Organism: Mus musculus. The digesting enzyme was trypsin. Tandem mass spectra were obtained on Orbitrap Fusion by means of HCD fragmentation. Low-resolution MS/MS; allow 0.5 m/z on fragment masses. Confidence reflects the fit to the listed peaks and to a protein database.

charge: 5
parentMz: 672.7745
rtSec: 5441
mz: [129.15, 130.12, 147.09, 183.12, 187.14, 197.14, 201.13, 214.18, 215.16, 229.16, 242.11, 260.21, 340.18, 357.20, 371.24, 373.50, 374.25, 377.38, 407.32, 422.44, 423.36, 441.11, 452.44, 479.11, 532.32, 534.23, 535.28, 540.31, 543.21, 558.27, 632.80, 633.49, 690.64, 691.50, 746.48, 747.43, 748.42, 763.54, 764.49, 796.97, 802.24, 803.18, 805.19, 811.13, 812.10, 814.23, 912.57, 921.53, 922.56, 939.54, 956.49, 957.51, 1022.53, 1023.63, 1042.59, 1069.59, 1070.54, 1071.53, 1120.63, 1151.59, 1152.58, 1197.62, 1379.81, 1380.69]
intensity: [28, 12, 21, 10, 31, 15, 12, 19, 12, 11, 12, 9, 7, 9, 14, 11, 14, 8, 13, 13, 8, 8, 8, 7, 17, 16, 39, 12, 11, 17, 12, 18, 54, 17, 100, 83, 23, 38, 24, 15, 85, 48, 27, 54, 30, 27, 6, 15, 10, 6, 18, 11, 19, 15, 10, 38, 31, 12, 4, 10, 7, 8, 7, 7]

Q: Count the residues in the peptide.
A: Length: 29 residues.

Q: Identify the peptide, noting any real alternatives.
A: TIRYPDPLIKVNDTIQIDLETGKITDFIK
Confidence in the match: almost certain, 99%
Not ruled out: -

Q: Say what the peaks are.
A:
  129.15 y1-H2O
  147.09 y1
  187.14 a2
  197.14 b2-H2O
  242.11 y2-H2O
  260.21 y2
  371.24 b3
  407.32 y3
  422.44 b7++
  479.11 b8++
  534.23 b4
  535.28 b9++
  543.21 b14+++
  632.80 y11++
  690.64 y12++
  746.48 b6
  763.54 b13++
  802.24 y21+++
  811.13 y14++
  921.53 y8
  922.56 y8 13C
  939.54 b8-NH3
  956.49 b8
  957.51 b8 13C
  1022.53 y9
  1023.63 y9 13C
  1069.59 b9
  1070.54 b9 13C
  1151.59 y10
  1152.58 y10 13C
  1197.62 b10
  1379.81 y12
  1380.69 y12 13C

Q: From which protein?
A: Small ribosomal subunit protein eS4 (Rps4x, P62702), residues 146 to 174.

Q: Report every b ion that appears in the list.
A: b3, b4, b6, b7, b8, b9, b10, b13 and b14.

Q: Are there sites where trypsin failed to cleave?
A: 3 missed, following R3, K10 and K23.

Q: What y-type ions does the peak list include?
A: y1, y2, y3, y8, y9, y10, y11, y12, y14 and y21.